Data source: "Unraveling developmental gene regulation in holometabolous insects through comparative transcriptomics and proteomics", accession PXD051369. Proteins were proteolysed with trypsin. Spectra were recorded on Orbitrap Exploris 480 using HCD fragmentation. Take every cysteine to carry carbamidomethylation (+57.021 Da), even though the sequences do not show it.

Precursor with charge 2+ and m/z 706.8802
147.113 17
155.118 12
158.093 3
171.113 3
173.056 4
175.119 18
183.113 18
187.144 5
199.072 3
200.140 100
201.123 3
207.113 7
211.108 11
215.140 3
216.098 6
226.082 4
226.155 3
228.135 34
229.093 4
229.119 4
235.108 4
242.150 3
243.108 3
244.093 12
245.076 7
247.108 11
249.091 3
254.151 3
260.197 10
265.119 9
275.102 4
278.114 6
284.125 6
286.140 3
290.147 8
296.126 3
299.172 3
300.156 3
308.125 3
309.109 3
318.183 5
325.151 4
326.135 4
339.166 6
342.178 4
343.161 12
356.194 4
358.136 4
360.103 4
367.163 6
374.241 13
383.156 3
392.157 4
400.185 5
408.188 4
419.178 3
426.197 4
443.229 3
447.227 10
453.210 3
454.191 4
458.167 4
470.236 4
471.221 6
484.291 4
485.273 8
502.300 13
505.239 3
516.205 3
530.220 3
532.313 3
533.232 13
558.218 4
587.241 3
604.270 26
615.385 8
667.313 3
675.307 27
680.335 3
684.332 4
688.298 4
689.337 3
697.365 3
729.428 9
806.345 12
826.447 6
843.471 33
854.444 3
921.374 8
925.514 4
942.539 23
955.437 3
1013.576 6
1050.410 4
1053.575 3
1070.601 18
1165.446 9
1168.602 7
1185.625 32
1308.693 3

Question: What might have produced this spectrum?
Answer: NLN(deam)GAVNNLQNLK (99%)

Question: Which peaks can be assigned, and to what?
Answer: 147.113 [y_1+] | 171.113 [int AV] | 173.056 [int N(deam)G] | 200.140 [a_2+] | 201.123 [int LN(deam)-CO] | 211.108 [b_2-NH3+] | 228.135 [b_2+] | 229.093 [int NN] | 229.119 [int LN(deam)] | 242.150 [int LQ] | 243.108 [int QN] | 244.093 [int N(deam)GA] | 260.197 [y_2+] | 286.140 [int LN(deam)G] | 325.151 [b_3-H2O+] | 326.135 [b_3-NH3+] | 342.178 [int NNL] | 343.161 [b_3+] | 356.194 [int NLQ] | 374.241 [y_3+] | 383.156 [b_4-NH3+] | 400.185 [b_4+] | 443.229 [a_5+] | 453.210 [b_5-H2O+] | 454.191 [b_5-NH3+] | 470.236 [int NNLQ] | 471.221 [b_5+] | 484.291 [y_4-H2O+] | 485.273 [y_4-NH3+] | 502.300 [y_4+] | 615.385 [y_5+] | 684.332 [b_7+] | 729.428 [y_6+] | 826.447 [y_7-NH3+] | 843.471 [y_7+] | 925.514 [y_8-NH3+] | 942.539 [y_8+] | 1013.576 [y_9+] | 1053.575 [y_10-NH3+] | 1070.601 [y_10+] | 1168.602 [y_11-NH3+] | 1185.625 [y_11+]

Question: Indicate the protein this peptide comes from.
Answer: Uncharacterized protein (A0A8R1WG48), residues 234 to 246.